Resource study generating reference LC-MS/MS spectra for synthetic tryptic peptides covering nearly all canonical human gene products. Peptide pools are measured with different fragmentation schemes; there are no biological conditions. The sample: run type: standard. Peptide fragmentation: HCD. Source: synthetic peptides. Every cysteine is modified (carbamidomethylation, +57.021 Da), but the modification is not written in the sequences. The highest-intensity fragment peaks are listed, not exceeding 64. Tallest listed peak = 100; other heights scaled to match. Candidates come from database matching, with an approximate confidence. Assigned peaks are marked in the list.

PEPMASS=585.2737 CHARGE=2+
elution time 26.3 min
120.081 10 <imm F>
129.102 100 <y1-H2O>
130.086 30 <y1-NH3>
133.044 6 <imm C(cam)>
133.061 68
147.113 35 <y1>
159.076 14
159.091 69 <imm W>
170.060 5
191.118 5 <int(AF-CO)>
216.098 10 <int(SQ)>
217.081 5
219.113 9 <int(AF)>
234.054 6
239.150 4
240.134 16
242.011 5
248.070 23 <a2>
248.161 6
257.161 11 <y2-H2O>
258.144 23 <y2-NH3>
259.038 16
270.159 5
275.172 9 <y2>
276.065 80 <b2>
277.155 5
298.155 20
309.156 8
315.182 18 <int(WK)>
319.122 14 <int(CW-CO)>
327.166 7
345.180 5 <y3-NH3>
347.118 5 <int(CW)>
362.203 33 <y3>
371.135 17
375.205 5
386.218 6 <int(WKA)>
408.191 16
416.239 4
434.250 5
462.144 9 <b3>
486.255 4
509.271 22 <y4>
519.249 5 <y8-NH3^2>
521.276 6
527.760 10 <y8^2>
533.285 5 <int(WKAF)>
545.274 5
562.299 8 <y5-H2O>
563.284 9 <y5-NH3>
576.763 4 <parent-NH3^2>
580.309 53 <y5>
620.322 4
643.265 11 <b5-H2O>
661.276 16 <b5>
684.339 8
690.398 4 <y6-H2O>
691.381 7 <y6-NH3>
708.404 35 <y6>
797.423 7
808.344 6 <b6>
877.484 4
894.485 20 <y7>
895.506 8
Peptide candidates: {"DCWKAFSQK": "confident"}
Molecular formula: C52H76N14O15S | Stretches of unproven order: none
Apparently also in the isolation window: DEKLYICTK, 2+, precursor 585.30. Ions: y2 248.161; y3 408.191; b4 486.255; y4 521.276; y5 684.339; y6 797.423